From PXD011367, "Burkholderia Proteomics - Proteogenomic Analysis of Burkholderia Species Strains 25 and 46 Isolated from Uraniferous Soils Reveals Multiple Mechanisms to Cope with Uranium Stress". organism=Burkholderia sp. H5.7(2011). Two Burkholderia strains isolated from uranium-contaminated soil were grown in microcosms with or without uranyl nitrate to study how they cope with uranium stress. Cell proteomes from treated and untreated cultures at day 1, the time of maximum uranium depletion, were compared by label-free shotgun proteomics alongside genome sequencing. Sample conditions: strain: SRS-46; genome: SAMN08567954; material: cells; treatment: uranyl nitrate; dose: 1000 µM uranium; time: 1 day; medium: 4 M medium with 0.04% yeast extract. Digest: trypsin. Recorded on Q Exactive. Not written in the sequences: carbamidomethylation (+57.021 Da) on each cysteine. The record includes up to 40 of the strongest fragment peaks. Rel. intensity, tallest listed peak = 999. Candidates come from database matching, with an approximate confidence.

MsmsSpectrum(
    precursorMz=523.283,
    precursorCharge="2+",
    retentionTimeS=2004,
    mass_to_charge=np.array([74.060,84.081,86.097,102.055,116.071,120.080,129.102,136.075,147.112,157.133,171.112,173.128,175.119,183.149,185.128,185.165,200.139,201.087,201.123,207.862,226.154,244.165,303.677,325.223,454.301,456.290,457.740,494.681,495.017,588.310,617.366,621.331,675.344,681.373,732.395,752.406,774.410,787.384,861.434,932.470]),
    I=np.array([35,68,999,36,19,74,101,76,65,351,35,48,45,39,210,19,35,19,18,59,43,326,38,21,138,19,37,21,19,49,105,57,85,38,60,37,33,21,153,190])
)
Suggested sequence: LAEDYPLPK (confidence 99%)
Mods: none; Molecular formula: C49H76N10O15; Share of listed intensity explained: 77%; Backbone bonds with an ion: 7 of 8; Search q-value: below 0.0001; Neutral mass: 1044.551 Da
Interpreted peaks:
mz,ion
86.10,Imm-L/I
157.13,a2
244.17,y2
185.13,b2
932.47,y8
861.43,y7
454.30,y4
617.37,y5
129.10,y1-H2O
136.08,Imm-Y
84.08,Imm-K-NH3
147.11,y1
732.40,y6
226.15,y2-H2O
102.06,Imm-E
201.09,internal-AE